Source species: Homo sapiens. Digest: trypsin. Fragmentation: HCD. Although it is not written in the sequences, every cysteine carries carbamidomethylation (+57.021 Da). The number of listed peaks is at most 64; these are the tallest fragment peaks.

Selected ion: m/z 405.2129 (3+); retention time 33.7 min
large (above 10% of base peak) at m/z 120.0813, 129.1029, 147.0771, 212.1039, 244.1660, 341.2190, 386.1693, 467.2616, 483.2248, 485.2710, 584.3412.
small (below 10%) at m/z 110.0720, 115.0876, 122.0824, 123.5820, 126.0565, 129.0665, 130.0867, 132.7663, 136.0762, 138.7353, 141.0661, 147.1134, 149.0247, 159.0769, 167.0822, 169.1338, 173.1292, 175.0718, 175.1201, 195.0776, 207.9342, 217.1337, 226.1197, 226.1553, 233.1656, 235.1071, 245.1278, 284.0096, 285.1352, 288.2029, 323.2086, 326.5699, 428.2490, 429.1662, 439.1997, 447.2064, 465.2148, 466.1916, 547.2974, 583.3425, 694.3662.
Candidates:
1. SSPNPFVGSPPK	secure
Chemical formula: C55H84N14O17 | Error: +2.5 ppm | From protein: Disabled homolog 2 (DAB2, P98082) | Taxon: Homo sapiens | Observed mass: 1212.617 Da
Annotation: 120.0813 = F immonium, 129.1029 = y1-H2O+, 130.0867 = y1-NH3+, 147.0771 = a2+, 147.1134 = y1+, 175.0718 = b2+, 212.1039 = internal-PN, 217.1337 = internal-PF-CO, 226.1553 = y2-H2O+, 244.1660 = y2+, 245.1278 = internal-PF, 323.2086 = y3-H2O+, 341.2190 = y3+, 386.1693 = b4+, 428.2490 = y4+, 465.2148 = b5-H2O+, 466.1916 = b5-NH3+, 467.2616 = y5-H2O+, 483.2248 = b5+, 485.2710 = y5+, 584.3412 = y6+